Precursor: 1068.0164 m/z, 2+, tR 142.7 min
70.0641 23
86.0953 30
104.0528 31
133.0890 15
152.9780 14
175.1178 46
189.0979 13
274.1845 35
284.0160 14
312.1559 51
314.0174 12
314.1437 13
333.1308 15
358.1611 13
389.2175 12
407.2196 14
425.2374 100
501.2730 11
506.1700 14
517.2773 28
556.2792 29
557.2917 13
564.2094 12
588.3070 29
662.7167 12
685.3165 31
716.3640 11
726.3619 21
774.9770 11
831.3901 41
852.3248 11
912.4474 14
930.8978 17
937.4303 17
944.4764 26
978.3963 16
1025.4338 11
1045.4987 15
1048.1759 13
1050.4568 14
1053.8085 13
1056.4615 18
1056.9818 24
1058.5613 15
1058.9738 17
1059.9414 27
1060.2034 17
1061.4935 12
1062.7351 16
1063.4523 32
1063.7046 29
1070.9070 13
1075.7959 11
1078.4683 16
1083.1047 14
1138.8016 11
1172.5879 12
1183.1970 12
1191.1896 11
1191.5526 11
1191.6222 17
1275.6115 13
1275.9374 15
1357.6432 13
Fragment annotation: 175.12 y1 +R, 274.18 y2 +V, 389.22 y3 +D, 517.28 y4 +Q, 588.31 y5 +A, 716.36 y6 +Q, 831.39 y7 +D, 944.48 y8 +L, 1172.59 y10 +DI, 912.45 y15^2+, 312.16 b3 +(+26.02)-DGL, 425.24 b4 +I, 556.28 b5 +M, 685.32 b6 +E, 1078.47 b9 +FMD, 1191.55 b10 +I, 1050.46 a9, 86.10 imm(L/I), 104.05 imm(M)
Top hit: (+26.02)-DGLIMEFMDILDQAQDVR
ID confidence: 90%
PTMs: an acetaldehyde adduct on the N-terminus
Monoisotopic mass: 2134.0075 Da
Error: +5.0 ppm
Explained intensity: 45%
Neutral mass: 2134.018 Da
Order taken from the database: D1-L3, F7-M8

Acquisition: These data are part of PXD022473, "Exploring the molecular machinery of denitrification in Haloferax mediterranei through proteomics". This sample is of Haloferax mediterranei ATCC 33500 origin. Sample details: strain: R-4 (ATCC 33500); material: membrane fraction (detergent micelles); genotype: wild type; treatment: anaerobic with 50 mM nitrate (denitrifying); time: 6 days anaerobic incubation; medium: 20% salt water with 0.5% yeast extract; extract: Triton X-100 solubilised membrane proteins; method: reversed-phase peptide LC, positive ESI QTOF, Auto MS/MS. Protease: trypsin. Fragmented using CID.